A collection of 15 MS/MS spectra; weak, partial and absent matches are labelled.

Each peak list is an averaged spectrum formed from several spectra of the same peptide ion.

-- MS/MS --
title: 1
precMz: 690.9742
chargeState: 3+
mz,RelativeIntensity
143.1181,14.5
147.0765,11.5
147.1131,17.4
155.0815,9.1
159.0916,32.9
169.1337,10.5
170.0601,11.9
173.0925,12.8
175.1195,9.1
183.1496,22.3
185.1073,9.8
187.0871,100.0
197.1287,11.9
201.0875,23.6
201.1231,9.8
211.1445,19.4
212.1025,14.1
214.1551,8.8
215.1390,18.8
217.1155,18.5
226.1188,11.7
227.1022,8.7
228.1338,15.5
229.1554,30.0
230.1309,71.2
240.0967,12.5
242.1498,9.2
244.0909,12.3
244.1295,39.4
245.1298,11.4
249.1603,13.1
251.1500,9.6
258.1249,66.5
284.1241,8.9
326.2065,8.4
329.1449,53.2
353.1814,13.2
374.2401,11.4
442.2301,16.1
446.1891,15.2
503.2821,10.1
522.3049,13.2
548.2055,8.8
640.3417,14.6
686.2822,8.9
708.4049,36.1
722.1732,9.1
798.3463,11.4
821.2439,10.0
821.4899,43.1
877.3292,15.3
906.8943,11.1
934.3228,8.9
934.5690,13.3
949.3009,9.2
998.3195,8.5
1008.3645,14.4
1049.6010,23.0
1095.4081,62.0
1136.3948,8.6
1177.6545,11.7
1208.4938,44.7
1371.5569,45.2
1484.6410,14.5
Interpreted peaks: y1 = 147.1131, W immonium = 159.0916, a2 = 230.1309, b2 = 258.1249, y3 = 374.2401, y4 = 503.2821, y5 = 640.3417
Assignment: AWAEQLYLSM[Oxidation]C[Cysteinyl]HEVQK (prob. 0.90)
Elemental formula: C89H135N23O28S3
Cleavages seen: 5 of 15

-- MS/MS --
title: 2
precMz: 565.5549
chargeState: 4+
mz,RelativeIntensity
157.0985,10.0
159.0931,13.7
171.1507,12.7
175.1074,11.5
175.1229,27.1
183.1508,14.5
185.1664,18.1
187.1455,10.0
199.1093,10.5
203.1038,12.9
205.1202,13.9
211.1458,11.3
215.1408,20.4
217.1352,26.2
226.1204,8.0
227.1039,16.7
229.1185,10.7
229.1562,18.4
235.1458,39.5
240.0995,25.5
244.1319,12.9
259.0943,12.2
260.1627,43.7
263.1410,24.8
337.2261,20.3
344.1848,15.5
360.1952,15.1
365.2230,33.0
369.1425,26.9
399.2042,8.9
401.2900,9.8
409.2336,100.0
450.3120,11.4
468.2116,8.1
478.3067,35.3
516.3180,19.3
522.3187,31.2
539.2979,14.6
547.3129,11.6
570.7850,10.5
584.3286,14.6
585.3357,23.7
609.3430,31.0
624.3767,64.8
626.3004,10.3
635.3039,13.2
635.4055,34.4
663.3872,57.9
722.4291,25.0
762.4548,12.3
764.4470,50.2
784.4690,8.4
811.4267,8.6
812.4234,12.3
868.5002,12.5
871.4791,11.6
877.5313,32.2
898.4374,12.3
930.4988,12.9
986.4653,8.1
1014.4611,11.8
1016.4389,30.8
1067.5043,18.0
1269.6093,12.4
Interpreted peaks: a2 = 175.1074, y1 = 175.1229, b2 = 203.1038, y3^2 = 205.1202, internal TLQ[Deamidated] = 344.1848, y3 = 409.2336, y4 = 522.3187, b10^2 = 570.7850, b11-H2O^2 = 626.3004, b11^2 = 635.3039, y5 = 635.4055, y6 = 764.4470, y7 = 877.5313, b8 = 898.4374, b11 = 1269.6093
Assignment: TTNTHTLQ[Deamidated]IEEILELLPHR (prob. 0.80); or TTN[Deamidated]THTLQIEEILELLPHR (prob. 0.20)

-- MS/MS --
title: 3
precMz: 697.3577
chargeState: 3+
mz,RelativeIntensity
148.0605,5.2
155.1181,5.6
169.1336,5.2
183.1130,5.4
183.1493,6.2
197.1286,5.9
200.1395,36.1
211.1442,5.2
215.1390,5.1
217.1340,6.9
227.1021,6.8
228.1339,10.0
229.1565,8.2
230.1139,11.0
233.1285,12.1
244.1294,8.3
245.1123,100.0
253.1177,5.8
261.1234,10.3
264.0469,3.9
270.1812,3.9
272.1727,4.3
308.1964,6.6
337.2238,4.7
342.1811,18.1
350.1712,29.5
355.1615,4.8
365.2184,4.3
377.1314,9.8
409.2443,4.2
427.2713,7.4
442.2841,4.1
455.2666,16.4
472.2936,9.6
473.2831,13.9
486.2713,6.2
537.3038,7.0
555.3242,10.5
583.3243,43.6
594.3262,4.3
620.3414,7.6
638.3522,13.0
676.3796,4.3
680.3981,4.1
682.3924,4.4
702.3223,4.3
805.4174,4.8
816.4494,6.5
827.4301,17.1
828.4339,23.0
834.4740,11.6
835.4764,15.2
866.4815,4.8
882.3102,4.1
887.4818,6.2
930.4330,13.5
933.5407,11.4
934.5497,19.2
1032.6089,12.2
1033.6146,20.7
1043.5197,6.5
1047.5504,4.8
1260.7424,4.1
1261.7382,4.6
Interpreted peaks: y2 = 272.1727, y4 = 442.2841, y6 = 676.3796, b6 = 702.3223, y7 = 805.4174, b8 = 930.4330, b9 = 1043.5197, y9 = 1047.5504
Assignment: RIADDMVEIIEESFGLPR (prob. 0.90)
Elemental formula: C91H148N24O30S
Cleavages seen: 7 of 17

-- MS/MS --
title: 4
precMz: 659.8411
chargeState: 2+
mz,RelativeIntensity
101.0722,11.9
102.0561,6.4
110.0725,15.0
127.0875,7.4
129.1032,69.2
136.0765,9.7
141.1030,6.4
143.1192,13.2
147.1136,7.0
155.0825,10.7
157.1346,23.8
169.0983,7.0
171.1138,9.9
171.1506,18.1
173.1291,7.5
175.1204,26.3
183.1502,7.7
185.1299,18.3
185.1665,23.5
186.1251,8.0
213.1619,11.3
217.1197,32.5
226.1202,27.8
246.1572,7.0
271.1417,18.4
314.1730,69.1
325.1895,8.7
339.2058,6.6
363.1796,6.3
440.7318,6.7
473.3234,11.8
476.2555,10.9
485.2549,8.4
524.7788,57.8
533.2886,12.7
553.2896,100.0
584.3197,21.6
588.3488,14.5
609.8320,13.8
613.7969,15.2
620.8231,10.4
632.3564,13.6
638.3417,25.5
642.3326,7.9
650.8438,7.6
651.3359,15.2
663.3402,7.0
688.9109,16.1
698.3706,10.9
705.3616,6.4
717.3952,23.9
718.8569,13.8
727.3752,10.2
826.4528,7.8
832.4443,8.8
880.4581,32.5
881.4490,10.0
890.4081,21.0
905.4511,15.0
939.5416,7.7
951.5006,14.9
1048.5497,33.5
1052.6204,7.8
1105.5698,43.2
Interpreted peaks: E immonium = 102.0561, internal GP-CO = 127.0875, Y immonium = 136.0765, internal PA-CO = 141.1030, internal IG-CO = 143.1192, internal GP = 155.0825, internal PA = 169.0983, internal IG = 171.1138, y1 = 175.1204, a2 = 186.1251, internal GPA = 226.1202, y2 = 246.1572, b3 = 271.1417, internal IGPA = 339.2058, y7^2 = 440.7318, y4 = 473.3234, y8^2 = 476.2555, y9^2 = 524.7788, y10^2 = 553.2896, y5 = 588.3488, y11^2 = 609.8320, precursor-H2O^2 = 650.8438, precursor-NH3^2 = 651.3359, y6 = 717.3952, y7 = 880.4581, y7 iso1 = 881.4490, y8 = 951.5006, y9 = 1048.5497, y10 = 1105.5698
Assignment: [Carbamyl]-GIGPAYEDKVAR (prob. 0.99)
Elemental formula: C57H91N17O19
Cleavages seen: 10 of 11

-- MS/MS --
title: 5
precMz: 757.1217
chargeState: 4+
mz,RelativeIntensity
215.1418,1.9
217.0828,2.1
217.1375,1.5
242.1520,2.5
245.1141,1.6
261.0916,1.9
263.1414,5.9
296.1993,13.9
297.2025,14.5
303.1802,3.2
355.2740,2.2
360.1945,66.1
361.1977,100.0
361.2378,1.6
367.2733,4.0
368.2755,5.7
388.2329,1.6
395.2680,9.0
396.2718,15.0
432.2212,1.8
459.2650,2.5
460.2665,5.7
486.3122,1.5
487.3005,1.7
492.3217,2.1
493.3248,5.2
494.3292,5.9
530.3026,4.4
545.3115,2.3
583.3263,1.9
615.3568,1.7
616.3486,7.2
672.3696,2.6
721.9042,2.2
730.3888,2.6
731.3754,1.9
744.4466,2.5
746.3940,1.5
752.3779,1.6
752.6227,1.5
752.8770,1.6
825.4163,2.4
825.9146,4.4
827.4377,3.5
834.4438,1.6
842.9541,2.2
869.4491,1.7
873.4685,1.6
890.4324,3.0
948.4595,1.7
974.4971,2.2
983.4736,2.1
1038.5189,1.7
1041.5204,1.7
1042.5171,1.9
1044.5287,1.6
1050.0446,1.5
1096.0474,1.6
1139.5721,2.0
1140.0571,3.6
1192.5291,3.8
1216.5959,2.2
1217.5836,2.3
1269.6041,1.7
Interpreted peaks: b2 = 217.0828, y3 = 388.2329, y4 = 487.3005, y5 = 616.3486, y6 = 730.3888, precursor-H2O^4 = 752.6227, precursor-NH3^4 = 752.8770, y14^2 = 825.4163, y14^2 iso1 = 825.9146, y8 = 1044.5287, b20-NH3^2 = 1140.0571, y10 = 1216.5959, y10 iso1 = 1217.5836
Assignment: SELNEKLATAW[Trp->Kynurenin]EGFTKGDWQNEVNVR (prob. 0.90)
Elemental formula: C132H201N37O45
Cleavages seen: 8 of 25

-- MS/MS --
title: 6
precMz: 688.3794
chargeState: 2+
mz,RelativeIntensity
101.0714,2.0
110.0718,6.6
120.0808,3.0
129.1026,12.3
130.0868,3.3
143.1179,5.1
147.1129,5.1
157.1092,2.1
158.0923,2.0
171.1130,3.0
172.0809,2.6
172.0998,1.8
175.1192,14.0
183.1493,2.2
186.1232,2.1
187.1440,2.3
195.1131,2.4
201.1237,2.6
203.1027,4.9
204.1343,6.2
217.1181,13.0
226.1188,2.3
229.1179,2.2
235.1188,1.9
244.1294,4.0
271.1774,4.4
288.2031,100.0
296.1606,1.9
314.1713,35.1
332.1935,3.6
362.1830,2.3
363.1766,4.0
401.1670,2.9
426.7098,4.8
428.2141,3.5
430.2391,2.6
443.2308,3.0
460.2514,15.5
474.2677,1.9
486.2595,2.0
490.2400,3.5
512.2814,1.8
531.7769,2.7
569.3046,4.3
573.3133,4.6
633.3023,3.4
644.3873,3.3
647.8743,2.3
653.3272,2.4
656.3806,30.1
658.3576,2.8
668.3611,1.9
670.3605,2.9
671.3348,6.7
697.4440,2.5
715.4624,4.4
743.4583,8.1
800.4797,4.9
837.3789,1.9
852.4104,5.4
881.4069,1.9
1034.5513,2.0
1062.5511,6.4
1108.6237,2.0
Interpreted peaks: F immonium = 120.0808, y1-H2O = 129.1026, y1-NH3 = 130.0868, y1 = 147.1129, y2-H2O = 186.1232, y2 = 204.1343, y4 = 332.1935, y6-CH4SO = 512.2814, y7-CH4SO = 569.3046, y7 = 633.3023, b5 = 644.3873, precursor-CH4SO^2 = 656.3806, a6 = 715.4624, b6 = 743.4583, b7 = 800.4797, b11-CH4SO = 1108.6237
Assignment: RNIFLVGPM[Oxidation]GAGK (prob. 0.90)
Elemental formula: C61H102N18O16S
Cleavages seen: 6 of 12

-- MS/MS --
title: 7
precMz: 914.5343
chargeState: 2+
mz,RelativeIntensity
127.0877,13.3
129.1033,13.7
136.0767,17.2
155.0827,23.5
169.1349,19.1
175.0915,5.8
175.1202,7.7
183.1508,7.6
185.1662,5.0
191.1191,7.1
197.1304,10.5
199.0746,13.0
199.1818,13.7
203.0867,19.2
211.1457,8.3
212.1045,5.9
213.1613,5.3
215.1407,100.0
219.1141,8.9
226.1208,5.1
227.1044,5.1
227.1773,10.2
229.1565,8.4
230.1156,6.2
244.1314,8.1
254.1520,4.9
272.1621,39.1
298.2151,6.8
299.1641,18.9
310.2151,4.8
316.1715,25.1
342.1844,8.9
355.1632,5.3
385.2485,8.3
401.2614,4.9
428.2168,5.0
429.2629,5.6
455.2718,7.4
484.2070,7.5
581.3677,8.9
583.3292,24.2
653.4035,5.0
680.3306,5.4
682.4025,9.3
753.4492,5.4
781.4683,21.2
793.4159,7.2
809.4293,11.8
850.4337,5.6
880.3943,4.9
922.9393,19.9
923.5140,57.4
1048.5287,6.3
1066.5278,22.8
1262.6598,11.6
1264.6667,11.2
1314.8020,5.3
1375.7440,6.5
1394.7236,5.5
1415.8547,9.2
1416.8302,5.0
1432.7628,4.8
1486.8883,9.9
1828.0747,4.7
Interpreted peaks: y1-H2O = 129.1033, b3 = 342.1844, y13 = 1314.8020, y14 = 1415.8547, y15 = 1486.8883, precursor = 1828.0747
Assignment: PMLATGGSVIATIDLLKK (prob. 0.60); or anything else (prob. 0.40)

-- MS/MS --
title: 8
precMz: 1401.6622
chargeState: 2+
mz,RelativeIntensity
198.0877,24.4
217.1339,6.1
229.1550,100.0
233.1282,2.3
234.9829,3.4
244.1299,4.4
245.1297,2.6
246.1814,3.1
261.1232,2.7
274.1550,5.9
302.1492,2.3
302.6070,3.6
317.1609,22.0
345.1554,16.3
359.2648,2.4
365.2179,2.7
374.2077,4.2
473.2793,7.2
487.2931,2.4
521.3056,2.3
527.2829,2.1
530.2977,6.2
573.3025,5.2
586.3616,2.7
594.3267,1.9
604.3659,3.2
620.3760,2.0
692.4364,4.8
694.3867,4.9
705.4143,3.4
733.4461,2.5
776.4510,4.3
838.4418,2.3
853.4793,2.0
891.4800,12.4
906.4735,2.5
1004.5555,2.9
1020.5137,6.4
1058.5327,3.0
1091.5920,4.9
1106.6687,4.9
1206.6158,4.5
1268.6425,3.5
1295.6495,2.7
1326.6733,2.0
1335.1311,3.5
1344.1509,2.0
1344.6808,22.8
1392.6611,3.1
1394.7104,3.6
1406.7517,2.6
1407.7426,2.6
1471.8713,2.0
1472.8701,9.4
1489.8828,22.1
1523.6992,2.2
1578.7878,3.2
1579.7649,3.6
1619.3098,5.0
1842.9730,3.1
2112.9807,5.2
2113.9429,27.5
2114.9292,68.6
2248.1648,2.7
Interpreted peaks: y2-NH3 = 229.1550, y2 = 246.1814, b3-H2O = 345.1554, y3 = 359.2648, y6-H2O = 586.3616, y6 = 604.3659, y7 = 705.4143, y8 = 776.4510, y9 = 891.4800, y10 = 1004.5555, y11 = 1091.5920, y12 = 1206.6158, precursor-H2O^2 = 1392.6611, y14 = 1406.7517, y14 iso1 = 1407.7426, y16 = 1578.7878
Assignment: QFSSC[Carbamidomethyl]VLIEC[Carbamidomethyl]GDSLDSIN[Deamidated]ATSSAIVK (prob. 0.90)
Elemental formula: C117H192N30O45S2
Cleavages seen: 11 of 25

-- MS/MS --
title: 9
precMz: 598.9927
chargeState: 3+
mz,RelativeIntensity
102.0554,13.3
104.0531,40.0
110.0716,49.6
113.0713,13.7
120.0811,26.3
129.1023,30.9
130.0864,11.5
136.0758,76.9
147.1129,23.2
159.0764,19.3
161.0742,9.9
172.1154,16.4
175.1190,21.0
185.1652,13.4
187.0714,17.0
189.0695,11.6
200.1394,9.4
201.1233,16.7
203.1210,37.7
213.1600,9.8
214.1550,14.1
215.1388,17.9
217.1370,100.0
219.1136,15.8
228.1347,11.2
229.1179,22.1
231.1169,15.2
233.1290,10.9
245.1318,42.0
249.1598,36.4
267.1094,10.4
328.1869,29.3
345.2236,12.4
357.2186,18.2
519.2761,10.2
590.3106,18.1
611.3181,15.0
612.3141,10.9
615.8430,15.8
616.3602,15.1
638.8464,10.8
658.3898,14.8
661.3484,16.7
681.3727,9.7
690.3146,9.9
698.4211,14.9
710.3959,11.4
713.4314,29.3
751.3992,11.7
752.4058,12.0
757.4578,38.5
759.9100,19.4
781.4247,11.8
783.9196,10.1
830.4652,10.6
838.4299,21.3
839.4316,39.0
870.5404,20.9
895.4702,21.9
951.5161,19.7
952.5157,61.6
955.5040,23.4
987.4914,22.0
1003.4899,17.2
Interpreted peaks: E immonium = 102.0554, F immonium = 120.0811, y1-H2O = 129.1023, y1-NH3 = 130.0864, Y immonium = 136.0758, y1 = 147.1129, a2 = 249.1598, b4 = 519.2761, y11^2 = 638.8464, b11^2 = 661.3484, y13-NH3^2 = 751.3992, y13^2 = 759.9100, y7 = 830.4652
Assignment: YLEIFEAVKNNDVIK (prob. 0.90)
Elemental formula: C83H131N19O25
Cleavages seen: 5 of 14

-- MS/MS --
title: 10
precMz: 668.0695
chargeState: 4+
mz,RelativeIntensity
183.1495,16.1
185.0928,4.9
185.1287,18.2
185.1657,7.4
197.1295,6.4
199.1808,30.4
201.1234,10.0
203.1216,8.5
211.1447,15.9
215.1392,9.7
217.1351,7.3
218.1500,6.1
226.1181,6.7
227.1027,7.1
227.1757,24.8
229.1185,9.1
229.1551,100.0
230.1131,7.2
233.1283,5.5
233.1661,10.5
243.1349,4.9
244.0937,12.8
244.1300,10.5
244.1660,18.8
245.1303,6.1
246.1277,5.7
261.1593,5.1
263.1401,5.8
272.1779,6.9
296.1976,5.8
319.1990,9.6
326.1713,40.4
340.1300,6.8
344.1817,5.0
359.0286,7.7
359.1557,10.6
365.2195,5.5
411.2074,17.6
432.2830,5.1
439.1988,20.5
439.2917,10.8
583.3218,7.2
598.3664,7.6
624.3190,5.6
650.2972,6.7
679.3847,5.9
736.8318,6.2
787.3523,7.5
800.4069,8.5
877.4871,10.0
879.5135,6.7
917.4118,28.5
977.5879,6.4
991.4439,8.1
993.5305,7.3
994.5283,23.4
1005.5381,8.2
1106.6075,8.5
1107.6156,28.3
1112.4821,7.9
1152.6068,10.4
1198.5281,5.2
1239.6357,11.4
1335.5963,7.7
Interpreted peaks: b2 = 185.1287, y2-NH3 = 201.1234, y2 = 218.1500, y3 = 319.1990, y4 = 432.2830, y16^2 = 991.4439
Assignment: LALFDQFPYTHHM[Oxidation]EC[Cysteinyl]GVLLTAK (prob. 0.60); or anything else (prob. 0.40)

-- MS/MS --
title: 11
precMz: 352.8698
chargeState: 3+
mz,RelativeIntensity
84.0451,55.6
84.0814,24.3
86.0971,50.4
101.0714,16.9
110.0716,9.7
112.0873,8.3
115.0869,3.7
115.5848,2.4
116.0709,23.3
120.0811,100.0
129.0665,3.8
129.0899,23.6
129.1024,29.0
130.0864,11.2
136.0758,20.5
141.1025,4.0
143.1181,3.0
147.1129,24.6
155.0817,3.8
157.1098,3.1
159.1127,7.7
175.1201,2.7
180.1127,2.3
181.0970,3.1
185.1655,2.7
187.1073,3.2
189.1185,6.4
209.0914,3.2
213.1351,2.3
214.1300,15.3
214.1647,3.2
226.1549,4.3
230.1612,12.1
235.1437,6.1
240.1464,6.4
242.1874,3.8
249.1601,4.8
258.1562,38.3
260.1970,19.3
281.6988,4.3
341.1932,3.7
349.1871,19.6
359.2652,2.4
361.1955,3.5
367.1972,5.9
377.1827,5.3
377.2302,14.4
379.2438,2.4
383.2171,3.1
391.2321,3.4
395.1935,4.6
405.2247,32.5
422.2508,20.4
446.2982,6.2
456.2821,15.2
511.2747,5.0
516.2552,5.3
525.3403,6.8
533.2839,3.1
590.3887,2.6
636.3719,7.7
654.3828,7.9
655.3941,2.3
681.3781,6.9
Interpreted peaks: Q-NH3 immonium = 84.0451, L/I immonium = 86.0971, Q immonium = 101.0714, H immonium = 110.0716, R-NH3 immonium = 112.0873, Y immonium = 136.0758, y1-H2O = 157.1098, y1 = 175.1201, a2 = 249.1601, y6^2 = 341.1932, y3 = 383.2171, y4 = 511.2747, y6 = 681.3781
Assignment: LYVGLQHAR (prob. 0.90)
Elemental formula: C48H77N15O12
Cleavages seen: 4 of 8

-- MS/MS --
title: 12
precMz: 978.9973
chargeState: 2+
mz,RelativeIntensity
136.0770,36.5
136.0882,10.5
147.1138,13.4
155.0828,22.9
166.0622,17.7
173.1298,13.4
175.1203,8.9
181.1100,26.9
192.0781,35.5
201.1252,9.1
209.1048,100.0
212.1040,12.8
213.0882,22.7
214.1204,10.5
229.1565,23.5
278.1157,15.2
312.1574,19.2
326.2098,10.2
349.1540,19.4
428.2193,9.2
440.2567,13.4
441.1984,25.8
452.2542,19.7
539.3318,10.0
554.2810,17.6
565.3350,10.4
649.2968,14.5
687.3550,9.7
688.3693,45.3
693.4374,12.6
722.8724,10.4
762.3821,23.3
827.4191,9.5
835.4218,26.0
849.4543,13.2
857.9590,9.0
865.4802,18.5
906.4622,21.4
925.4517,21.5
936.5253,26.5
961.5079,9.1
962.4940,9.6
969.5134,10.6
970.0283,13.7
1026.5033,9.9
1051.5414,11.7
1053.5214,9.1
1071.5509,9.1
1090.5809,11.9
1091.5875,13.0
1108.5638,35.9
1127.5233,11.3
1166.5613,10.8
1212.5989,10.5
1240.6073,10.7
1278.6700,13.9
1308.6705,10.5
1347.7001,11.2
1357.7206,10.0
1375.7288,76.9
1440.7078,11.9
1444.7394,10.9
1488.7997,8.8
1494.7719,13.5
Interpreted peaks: y1 = 147.1138, y2-NH3 = 201.1252, b2 = 212.1040, y15^2 = 688.3693, y9 = 835.4218, y10 = 906.4622, b9-H2O = 962.4940, b10 = 1051.5414, y12 = 1090.5809, y12 iso1 = 1091.5875, y15-H2O = 1357.7206, y15 = 1375.7288, y16 = 1488.7997
Assignment: NPE[Carbamidomethyl]AIADVIAAGAETASTAK (prob. 0.75); or [Carbamidomethyl]-NPEAIADVIAAGAETASTAK (prob. 0.15)

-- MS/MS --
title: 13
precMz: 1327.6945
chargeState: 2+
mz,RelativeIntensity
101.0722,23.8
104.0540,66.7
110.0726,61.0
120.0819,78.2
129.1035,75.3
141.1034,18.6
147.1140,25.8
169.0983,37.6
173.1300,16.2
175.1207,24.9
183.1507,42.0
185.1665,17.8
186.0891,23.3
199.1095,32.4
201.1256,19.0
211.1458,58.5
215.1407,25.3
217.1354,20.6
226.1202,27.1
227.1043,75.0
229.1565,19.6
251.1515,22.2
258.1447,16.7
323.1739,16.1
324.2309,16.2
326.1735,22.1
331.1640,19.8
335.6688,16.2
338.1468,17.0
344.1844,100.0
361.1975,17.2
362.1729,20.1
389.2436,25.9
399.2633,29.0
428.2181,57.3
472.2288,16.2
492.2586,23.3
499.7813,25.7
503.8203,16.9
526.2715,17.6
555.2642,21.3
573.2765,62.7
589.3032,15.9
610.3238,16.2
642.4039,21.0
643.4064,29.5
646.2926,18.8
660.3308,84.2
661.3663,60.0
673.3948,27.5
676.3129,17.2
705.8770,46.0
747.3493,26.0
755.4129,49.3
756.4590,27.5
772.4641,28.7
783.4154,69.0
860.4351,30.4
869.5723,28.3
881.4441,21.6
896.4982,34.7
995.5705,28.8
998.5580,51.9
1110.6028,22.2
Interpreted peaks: M immonium = 104.0540, y1-H2O = 129.1035, y1 = 147.1140, y2-H2O = 258.1447, internal PIL = 324.2309, internal PEV = 326.1735, y3 = 389.2436, b4 = 472.2288, b5-H2O = 555.2642, b5 = 573.2765, internal PEVNAV = 610.3238, y6 = 673.3948, b13^2 = 705.8770, b14^2 = 755.4129, y7 = 772.4641, b7 = 783.4154, b8 = 896.4982, b9 = 995.5705, y9 = 998.5580, b10 = 1110.6028
Assignment: NRSNTPILVDGKDVM[Oxidation]PEVNAVLEK (prob. 0.99)
Elemental formula: C113H192N32O39S
Cleavages seen: 13 of 23

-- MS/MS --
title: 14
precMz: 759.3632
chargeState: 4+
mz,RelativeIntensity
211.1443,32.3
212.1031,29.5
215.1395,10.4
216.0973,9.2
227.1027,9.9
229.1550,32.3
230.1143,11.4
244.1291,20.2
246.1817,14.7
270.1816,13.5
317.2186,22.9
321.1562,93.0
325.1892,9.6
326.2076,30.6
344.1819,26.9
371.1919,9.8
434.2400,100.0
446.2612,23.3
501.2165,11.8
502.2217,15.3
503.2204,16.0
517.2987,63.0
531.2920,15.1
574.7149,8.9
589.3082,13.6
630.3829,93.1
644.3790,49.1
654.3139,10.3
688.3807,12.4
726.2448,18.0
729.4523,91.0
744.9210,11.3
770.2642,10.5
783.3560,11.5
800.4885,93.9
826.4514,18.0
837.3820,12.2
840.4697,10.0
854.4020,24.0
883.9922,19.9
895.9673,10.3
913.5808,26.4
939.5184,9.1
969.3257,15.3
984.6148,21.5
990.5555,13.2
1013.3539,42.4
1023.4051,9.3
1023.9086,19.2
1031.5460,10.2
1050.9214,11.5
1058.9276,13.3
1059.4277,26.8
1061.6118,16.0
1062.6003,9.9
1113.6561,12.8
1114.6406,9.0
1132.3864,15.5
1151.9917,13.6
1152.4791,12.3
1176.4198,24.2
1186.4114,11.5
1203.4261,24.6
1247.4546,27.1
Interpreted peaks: y2-NH3 = 229.1550, y2 = 246.1817, y3 = 317.2186, internal PNL = 325.1892, internal AEAV = 371.1919, y4 = 446.2612, y5 = 517.2987, y6 = 630.3829, y7 = 729.4523, y8 = 800.4885, y9 = 913.5808, y10 = 984.6148, y11 = 1113.6561
Assignment: M[Oxidation]NTAVGDEGGYAPNLGS[Malonyl]NAEALAVIAEAVK (prob. 0.85); or anything else (prob. 0.15)
Elemental formula: C128H204N34O49S
Cleavages seen: 10 of 29

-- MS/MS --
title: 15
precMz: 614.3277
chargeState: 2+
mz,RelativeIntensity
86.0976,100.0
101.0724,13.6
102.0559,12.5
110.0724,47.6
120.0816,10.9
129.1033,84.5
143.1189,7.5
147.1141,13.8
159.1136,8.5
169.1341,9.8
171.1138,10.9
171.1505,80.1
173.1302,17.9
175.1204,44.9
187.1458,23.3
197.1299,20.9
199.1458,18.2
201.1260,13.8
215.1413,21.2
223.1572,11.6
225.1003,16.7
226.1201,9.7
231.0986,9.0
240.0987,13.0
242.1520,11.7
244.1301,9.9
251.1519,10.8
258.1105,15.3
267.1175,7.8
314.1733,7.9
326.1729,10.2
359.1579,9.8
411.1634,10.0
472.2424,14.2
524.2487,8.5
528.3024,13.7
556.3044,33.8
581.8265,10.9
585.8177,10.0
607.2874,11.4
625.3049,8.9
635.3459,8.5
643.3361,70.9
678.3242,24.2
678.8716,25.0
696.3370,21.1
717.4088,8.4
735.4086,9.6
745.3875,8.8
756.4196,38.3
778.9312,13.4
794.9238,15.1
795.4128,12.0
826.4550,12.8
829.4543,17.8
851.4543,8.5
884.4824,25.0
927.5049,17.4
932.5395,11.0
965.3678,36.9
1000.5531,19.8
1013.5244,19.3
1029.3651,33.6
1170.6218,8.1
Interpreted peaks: L/I immonium = 86.0976, Q immonium = 101.0724, E immonium = 102.0559, H immonium = 110.0724, F immonium = 120.0816, y1 = 175.1204, a2 = 187.1458, b2-H2O = 197.1299, b2 = 215.1413, b3-H2O = 326.1729, internal TEQ = 359.1579, b4 = 472.2424, y4 = 556.3044, y5 = 643.3361, y6 = 756.4196, y7 = 884.4824, y8 = 1013.5244
Assignment: LTEQISPFHR (prob. 0.99)
Elemental formula: C55H86N16O16
Cleavages seen: 6 of 9

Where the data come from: The sample material stems from Escherichia coli. Fragmentation technique: HCD.